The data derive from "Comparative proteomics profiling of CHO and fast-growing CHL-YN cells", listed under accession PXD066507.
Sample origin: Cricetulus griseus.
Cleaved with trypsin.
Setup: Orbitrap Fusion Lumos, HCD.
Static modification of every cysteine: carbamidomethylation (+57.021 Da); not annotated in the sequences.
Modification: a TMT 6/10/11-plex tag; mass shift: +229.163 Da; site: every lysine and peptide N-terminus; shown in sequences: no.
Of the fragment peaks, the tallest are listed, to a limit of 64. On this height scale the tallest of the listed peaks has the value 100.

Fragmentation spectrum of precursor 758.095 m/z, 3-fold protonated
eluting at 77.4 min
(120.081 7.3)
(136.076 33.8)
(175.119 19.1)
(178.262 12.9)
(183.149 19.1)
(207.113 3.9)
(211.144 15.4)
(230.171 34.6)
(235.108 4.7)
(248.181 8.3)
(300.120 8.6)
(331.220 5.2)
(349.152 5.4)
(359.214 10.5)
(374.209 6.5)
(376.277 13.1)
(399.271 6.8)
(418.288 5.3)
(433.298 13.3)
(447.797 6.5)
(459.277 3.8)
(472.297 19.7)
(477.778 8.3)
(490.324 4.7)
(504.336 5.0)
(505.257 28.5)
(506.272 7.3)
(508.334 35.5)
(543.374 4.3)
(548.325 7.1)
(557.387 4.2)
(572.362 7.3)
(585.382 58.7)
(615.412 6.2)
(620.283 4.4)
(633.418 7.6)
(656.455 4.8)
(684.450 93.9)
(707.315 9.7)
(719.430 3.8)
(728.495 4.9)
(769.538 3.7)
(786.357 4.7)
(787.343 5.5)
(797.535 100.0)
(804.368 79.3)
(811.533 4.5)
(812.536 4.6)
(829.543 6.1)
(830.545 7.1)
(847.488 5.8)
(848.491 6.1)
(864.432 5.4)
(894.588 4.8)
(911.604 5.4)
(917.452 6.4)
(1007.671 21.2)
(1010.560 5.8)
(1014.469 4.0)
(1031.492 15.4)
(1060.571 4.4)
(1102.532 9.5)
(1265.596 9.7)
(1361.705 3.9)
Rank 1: ELLVLPIYANLPSDMQAR, probability 99%
Mods: only the fixed ones | Elemental formula: C100[13C]4H171N24[15N]O29S | Calculated mass: 2271.2500 Da | Intensity explained: 73% | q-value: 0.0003 | Order taken from the database: M15-A17
Fragment matches:
imm(Y) 136.076
y1 175.119
internal-LP-CO 183.149
internal-YA-CO 207.113
internal-LP 211.144
tag ion 230.171
internal-YA 235.108
internal-PSD 300.120
a1 331.220
internal-YAN 349.152
b1 359.214
internal-PIY 374.209
b2 472.297
y4 505.257
a3 557.387
b3 585.382
y5 620.283
a4 656.455
b4 684.450
y6 707.315
a5 769.538
y7-H2O 786.357
y7-NH3 787.343
b5 797.535
y7 804.368
b6 894.588
y8 917.452
b7 1007.671
y9-NH3 1014.469
y9 1031.492
y10 1102.532
y11 1265.596